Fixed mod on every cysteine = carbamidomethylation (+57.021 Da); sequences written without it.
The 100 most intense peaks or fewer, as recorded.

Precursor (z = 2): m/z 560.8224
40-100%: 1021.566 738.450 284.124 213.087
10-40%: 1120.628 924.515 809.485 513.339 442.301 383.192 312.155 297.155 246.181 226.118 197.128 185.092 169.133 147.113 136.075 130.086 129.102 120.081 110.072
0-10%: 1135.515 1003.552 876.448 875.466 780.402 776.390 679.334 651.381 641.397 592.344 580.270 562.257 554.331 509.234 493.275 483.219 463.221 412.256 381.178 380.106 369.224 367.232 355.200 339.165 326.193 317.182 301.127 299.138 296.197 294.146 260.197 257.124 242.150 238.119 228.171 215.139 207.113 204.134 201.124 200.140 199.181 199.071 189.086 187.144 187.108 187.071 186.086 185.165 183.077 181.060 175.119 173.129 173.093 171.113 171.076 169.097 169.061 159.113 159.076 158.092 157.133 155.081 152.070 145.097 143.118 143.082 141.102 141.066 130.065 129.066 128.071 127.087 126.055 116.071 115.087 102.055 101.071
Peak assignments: 147.113 is y1 | 246.181 is y2 | 442.301 is y4 | 513.339 is y5 | 641.397 is y6 | 738.450 is y7 | 809.485 is y8 | 924.515 is y9 | 1021.566 is y10 | 197.128 is b2 | 312.155 is b3 | 383.192 is b4 | 679.334 is b7 | 776.390 is b8 | 875.466 is b9 | 129.102 is y1-H2O | 130.086 is y1-NH3 | 228.171 is y2-H2O | 1003.552 is y10-H2O | 294.146 is b3-H2O | 169.133 is a2 | 1120.628 is p | 141.102 is int(AP-CO) | 159.076 is int(DA-CO) | 169.097 is int(AP) | 185.092 is int(PD-CO) | 187.071 is int(DA) | 213.087 is int(PD) | 226.118 is int(PQ) | 284.124 is int(PDA) | 296.197 is int(PVV) | 297.155 is int(APQ) | 367.232 is int(APVV) | 381.178 is int(PDAP) | 493.275 is int(PQAPV) | 509.234 is int(PDAPQ) | 580.270 is int(PDAPQA) | 592.344 is int(PQAPVV) | 101.071 is imm Q
Leading candidate: VPDAPQAPVVK
Certainty: secure
Modifications: none; Calculated mass: 1119.6288 Da; Matched intensity: 77%; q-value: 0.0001; Protein match: Titin isoform X1 (ttn.2, A0AC58GHF7); Position in protein: 15708-15718; Species: Danio rerio; Observed mass: 1119.630 Da; Stretches of unproven order: none

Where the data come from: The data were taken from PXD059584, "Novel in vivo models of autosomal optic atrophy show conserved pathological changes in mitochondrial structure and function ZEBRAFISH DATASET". Organism: Danio rerio. Recorded for this sample: material: larval heads. The proteins were cleaved with trypsin. For these measurements the instrument was Q Exactive. Charge deconvolution was applied to those fragments whose charge was readable.